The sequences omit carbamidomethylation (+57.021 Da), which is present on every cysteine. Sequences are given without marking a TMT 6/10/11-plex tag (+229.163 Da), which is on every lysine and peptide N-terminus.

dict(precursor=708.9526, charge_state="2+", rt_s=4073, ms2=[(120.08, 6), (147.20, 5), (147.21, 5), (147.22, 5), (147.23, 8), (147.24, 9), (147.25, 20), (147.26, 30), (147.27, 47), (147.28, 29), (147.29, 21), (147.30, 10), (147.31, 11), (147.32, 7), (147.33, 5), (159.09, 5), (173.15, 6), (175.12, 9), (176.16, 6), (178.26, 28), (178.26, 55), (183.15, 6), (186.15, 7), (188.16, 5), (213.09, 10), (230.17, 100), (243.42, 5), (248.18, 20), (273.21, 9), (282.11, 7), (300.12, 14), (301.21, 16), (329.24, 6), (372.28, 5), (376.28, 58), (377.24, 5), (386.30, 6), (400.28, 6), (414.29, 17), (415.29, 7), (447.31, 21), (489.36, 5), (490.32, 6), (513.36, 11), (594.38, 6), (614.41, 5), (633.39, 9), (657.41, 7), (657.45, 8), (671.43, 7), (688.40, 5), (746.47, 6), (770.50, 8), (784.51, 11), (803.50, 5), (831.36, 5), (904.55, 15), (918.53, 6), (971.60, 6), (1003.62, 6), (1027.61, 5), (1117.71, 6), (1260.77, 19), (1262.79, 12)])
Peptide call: ALVTGLWAK (confidence 99%)
Chemical formula: C62[13C]8H115N13[15N]2O15; Intensity explained: 37%; Organism: Cricetulus griseus
Peak assignments:
y1 +K	376.28
y2 +A	447.31
y3 +W	633.39
y4 +L	746.47
y5 +G	803.50
y6 +T	904.55
y7 +V	1003.62
b1 +A	301.21
b2 +L	414.29
b3 +V	513.36
b4 +T	614.41
b5 +G	671.43
b6 +L	784.51
a1	273.21
a2	386.30
imm(W)	159.09
tag ion	230.17

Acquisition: Organism: Cricetulus griseus. Conditions of this sample: tmt channels: CHO-K1-IgG cells, CHL-YN-IgG cells, lung tissue (triplicates); fraction: 23. enzyme=trypsin. Peptides were fragmented with HCD and the spectra were recorded on Orbitrap Fusion Lumos.